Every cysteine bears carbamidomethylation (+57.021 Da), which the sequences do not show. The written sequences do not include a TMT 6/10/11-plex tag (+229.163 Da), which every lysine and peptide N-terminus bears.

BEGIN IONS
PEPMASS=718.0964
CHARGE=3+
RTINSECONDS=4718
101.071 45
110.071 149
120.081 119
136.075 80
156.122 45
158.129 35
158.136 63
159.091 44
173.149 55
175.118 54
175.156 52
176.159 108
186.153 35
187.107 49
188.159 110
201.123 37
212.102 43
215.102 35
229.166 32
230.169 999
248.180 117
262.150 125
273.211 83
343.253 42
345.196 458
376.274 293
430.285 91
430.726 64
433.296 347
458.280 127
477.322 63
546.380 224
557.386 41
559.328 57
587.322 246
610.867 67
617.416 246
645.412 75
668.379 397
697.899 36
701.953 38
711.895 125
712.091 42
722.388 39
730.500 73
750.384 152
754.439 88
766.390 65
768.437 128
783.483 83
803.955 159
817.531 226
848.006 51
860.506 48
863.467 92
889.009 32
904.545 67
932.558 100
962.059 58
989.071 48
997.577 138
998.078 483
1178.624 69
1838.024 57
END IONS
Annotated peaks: 136.075 imm(Y), 201.123 int(SL), 230.169 tag ion, 345.196 b1, 376.274 y1, 430.285 a2, 433.296 y2, 458.280 b2, 546.380 y3, 559.328 a3, 587.322 b3, 610.867 b6^2+, 617.416 y4, 645.412 y8^2+, 668.379 b7^2+, 701.953 y9^2+, 711.895 b8^2+, 712.091 precursor-18^3+, 722.388 a4, 730.500 y5, 750.384 b4, 768.437 b9^2+, 783.483 y10^2+, 803.955 b10^2+, 817.531 y6, 848.006 y11^2+, 860.506 b11^2+, 863.467 b5, 889.009 b12^2+, 904.545 y12^2+, 932.558 y7
Leading candidate: DIQ(+0.98)YLKDSLALGK
ID confidence: 99%
Monoisotopic mass: 2151.2760 Da
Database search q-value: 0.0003
Order not shown by the fragments: none

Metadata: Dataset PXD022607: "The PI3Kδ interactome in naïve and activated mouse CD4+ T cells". The analysed material came from Mus musculus. The sample: material: CD4+ T cell blasts; extract: streptavidin affinity purification; mixed: p110δ-AviTag vs control pull-down, unstimulated vs TCR-stimulated. Protein cleavage by trypsin. Spectra were recorded on Q Exactive Plus using HCD fragmentation.